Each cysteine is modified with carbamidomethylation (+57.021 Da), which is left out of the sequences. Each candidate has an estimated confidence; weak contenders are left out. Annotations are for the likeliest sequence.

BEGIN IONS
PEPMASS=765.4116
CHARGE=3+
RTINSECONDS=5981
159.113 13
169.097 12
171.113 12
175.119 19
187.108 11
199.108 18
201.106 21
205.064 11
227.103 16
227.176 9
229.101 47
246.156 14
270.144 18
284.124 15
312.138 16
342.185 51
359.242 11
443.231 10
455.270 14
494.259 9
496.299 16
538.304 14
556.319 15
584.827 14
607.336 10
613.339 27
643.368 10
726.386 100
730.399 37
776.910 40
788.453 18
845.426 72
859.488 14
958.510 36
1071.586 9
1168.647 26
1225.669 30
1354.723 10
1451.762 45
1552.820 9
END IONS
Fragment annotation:
- y13(2+), 726.386
- y7, 845.426
- int(PML), 342.185
- int(PM), 229.101
- y13, 1451.762
- y14(2+), 776.910
- y6, 730.399
- y8, 958.510
- y11, 1225.669
- y11(2+), 613.339
- y10, 1168.647
- int(PM-CO), 201.106
- y1, 175.119
- int(TP), 199.108
- b3-H2O, 270.144
- y4, 496.299
- int(PE), 227.103
- int(PMLLT), 556.319
- int(PEG), 284.124
- y2, 246.156
- int(PMLL), 455.270
- y10(2+), 584.827
- a2, 159.113
- int(TP-CO), 171.113
- b2-H2O, 169.097
- b2, 187.108
- y3, 359.242
- y12, 1354.723
- y5, 643.368
- int(TPML), 443.231
- int(LL), 227.176
- y14, 1552.820
- int(PEGPL), 494.259
- y9, 1071.586
Call: VSTPMLLTPEGPLIDSFHIAR [secure, 99%]
Modified residues: none
Chemical formula: C104H168N26O30S
Explained intensity: 91%
Backbone bonds with an ion: 15 of 20
Protein match: GST N-terminal domain-containing protein (MXAN_5252, Q1D1R9)
Location: 53-73
Species: Myxococcus xanthus

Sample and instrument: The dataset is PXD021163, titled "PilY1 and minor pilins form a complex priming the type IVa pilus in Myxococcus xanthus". Sample: Myxococcus xanthus DK 1622. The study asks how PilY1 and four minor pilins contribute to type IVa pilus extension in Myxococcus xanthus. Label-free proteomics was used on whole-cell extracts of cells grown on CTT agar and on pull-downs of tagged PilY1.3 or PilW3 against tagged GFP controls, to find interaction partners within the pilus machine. The enzyme used for digestion was trypsin. MS instrument: Q Exactive.